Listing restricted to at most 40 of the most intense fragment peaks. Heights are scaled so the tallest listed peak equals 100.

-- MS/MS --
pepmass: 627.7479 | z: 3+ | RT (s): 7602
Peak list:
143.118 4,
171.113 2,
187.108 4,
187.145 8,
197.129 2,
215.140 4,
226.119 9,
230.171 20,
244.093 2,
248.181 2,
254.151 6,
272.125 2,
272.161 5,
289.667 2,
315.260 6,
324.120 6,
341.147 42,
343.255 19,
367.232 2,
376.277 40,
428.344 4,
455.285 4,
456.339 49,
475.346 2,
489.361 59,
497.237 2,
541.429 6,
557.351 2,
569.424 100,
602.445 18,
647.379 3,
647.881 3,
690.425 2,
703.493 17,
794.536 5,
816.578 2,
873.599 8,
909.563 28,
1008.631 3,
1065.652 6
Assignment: [TMT6plex]-IIIPQDVGLTILK[TMT6plex], probability 99%
Modifications: a TMT 6/10/11-plex tag on the N-terminus and a TMT 6/10/11-plex tag on K13
Elemental formula: C83[13C]8H159N17[15N]2O22
Theoretical neutral mass: 1880.2116 Da
Matched intensity: 94%
Backbone bonds with an ion: 11 of 12
Source protein: Heat shock 70 kDa protein 12A (Hspa12a, Q8K0U4)
Order taken from the database: P4-Q5
Fragment ions: 569.424 is b3, 489.361 is y2, 456.339 is b2, 341.147 is internal PQD, 376.277 is y1, 909.563 is b6, 230.171 is cleaved tag, 343.255 is b1, 602.445 is y3, 703.493 is y4, 226.119 is internal PQ, 187.145 is internal LT-CO, 873.599 is y6, 1065.652 is b8, 254.151 is internal GLT-H2O, 315.260 is a1, 541.429 is a3, 794.536 is b5, 272.161 is internal GLT, 143.118 is internal GL-CO, 215.140 is internal LT, 428.344 is a2, 1008.631 is b7, 197.129 is internal LT-H2O, 244.093 is internal QD, 497.237 is internal PQDVG, 816.578 is y5, 171.113 is internal GL, 272.125 is internal DVG

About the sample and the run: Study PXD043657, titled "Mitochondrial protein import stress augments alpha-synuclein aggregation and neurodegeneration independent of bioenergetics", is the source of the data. The sample was obtained from Mus musculus. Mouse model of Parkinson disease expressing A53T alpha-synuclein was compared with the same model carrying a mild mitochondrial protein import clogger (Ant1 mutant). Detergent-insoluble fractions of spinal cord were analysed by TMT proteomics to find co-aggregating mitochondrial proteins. Experimental condition: material: spinal cord, Triton X-100 insoluble fraction; extract: 0.5% Triton X-100 insoluble fraction. Protein cleavage by trypsin. Acquired on Orbitrap Fusion Lumos.